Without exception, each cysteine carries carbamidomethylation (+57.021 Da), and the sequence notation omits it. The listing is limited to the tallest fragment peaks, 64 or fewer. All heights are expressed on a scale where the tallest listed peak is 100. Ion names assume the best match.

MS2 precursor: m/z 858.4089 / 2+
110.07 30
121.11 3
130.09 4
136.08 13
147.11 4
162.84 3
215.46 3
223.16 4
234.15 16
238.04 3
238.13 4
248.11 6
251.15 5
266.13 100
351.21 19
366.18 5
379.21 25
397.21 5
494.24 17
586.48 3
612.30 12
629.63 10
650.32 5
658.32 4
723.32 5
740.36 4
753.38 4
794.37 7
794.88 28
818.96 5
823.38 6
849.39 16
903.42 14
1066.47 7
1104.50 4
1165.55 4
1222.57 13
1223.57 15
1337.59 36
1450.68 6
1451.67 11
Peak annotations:
147.11 → y_1
234.15 → y_2
397.21 → y_3
612.30 → y_6
740.36 → y_7
903.42 → y_8
1066.47 → y_9
1165.55 → y_10
1222.57 → y_11
1337.59 → y_12
1450.68 → y_13
794.37 → y_14(2+)
266.13 → b_3
379.21 → b_4
494.24 → b_5
650.32 → b_7
1104.50 → b_10
130.09 → y_1-NH3
723.32 → y_7-NH3
248.11 → b_3-H2O
238.13 → a_3
351.21 → a_4
849.39 → parent-H2O(2+)
223.16 → int HL-CO
251.15 → int HL
366.18 → int HLN[Deamidated]
110.07 → imm(H)
136.08 → imm(Y)
1223.57 → y_11 iso1
Sequence: AGHLN[Deamidated]GVYYQGGTYSK
Assignment confidence: almost certain
Next best: nothing close
Bond coverage: 12 of 15
Residues whose order the peaks leave open: A1-G2, G11-T13

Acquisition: The sample material stems from Homo sapiens. Recorded for this sample: material: formalin-fixed paraffin-embedded tumor tissue; clinical group: diffuse large B-cell lymphoma; mixed: patient tumor and super-SILAC cell line standard; extract: tryptic peptides, strong anion exchange fractionation. MS/MS fragmentation: HCD.